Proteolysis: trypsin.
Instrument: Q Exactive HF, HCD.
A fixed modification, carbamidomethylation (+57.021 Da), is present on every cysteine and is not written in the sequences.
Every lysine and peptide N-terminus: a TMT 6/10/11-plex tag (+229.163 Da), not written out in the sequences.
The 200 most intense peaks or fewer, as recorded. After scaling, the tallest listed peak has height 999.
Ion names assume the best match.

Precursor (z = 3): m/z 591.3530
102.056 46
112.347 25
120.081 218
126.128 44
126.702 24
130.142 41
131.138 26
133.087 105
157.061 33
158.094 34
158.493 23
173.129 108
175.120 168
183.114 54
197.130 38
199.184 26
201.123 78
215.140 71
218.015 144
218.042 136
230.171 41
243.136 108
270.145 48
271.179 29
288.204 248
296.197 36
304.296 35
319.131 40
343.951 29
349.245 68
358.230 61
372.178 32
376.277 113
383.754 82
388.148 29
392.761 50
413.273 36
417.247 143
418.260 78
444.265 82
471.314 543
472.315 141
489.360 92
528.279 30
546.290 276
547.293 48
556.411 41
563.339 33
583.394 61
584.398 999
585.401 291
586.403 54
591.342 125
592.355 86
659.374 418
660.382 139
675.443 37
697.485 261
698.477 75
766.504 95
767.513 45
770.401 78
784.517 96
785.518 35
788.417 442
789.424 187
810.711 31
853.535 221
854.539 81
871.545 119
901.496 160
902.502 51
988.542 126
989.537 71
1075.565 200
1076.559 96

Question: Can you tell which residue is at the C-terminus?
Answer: Arginine [R].

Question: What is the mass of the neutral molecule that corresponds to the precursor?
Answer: M = (m/z − 1.00728) × 3 = 1771.037 Da.

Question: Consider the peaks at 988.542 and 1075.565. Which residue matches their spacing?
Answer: The two peaks differ by 87.023; this matches serine (S), residue mass 87.032.

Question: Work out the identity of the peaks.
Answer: y1 +R 175.120; y2 +L 288.204; y3 +E 417.247; y4 +E 546.290; y5 +L 659.374; y6 +E 788.417; y7 +L 901.496; y8 +S 988.542; y9 +S 1075.565; b2 +GA 358.230; b3 +L 471.314; b4 +L 584.398; b5 +L 697.485; b6 +S 784.517; b7 +S 871.545; y1-NH3 158.094; y2-NH3 271.179; y4-H2O 528.279; y6-H2O 770.401; b6-H2O 766.504; b7-H2O 853.535; LS-CO internal 173.129; LS-H2O internal 183.114; LS internal 201.123; LE-CO internal 215.140; LE internal 243.136; ELE internal 372.178; immonium E 102.056; whole tag 230.171; reporter 126.128; reporter 130.142; reporter 131.138; b3 13C 472.315; y4 13C 547.293; b4 13C 585.401; b4 13C2 586.403; y5 13C 660.382; b6-H2O 13C 767.513; b6 13C 785.518; y6 13C 789.424; b7-H2O 13C 854.539; y7 13C 902.502; y8 13C 989.537; y9 13C 1076.559

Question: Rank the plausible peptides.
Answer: GALLLSSLELEELR (99%)